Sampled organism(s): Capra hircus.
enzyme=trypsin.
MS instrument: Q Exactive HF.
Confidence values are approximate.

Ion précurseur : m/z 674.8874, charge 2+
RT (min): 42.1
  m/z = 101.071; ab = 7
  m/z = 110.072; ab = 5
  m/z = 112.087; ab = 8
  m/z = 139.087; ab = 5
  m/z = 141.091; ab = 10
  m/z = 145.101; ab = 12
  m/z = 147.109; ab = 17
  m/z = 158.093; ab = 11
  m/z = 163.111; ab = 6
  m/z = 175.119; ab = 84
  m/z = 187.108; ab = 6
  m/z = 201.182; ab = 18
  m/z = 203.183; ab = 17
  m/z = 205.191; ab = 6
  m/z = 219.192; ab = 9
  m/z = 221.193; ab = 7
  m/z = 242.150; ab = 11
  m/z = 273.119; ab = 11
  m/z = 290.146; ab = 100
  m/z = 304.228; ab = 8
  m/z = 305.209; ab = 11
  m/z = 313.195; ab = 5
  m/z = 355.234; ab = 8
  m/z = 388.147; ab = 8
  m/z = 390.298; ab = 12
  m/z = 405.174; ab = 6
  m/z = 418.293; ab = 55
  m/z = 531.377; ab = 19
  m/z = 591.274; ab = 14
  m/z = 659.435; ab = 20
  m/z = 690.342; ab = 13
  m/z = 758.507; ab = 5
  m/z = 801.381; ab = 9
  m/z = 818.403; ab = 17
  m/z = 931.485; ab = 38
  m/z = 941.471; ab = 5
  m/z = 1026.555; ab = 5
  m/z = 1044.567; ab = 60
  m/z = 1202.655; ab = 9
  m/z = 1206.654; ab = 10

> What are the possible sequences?
* [iTRAQ8plex]-LLQVSVDDR (99%)

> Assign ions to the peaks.
101.07 is immonium Q; 112.09 is immonium R-NH3; 158.09 is y1-NH3; 175.12 is y1; 187.11 is int. VS; 242.15 is int. LQ; 273.12 is y2-NH3; 290.15 is y2; 388.15 is y3-NH3; 390.30 is a1; 405.17 is y3; 418.29 is b1; 531.38 is b2; 591.27 is y5; 659.44 is b3; 690.34 is y6; 758.51 is b4; 801.38 is y7-NH3; 818.40 is y7; 931.49 is y8

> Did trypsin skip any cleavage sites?
Missed cleavages: none.

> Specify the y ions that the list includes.
y1, y2, y3, y5, y6, y7 and y8.

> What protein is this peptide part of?
Utrophin (UTRN, A0A452DQU9), residues 2774 to 2782 (other genes whose proteins hold it: 10).

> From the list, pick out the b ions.
b1, b2, b3 and b4.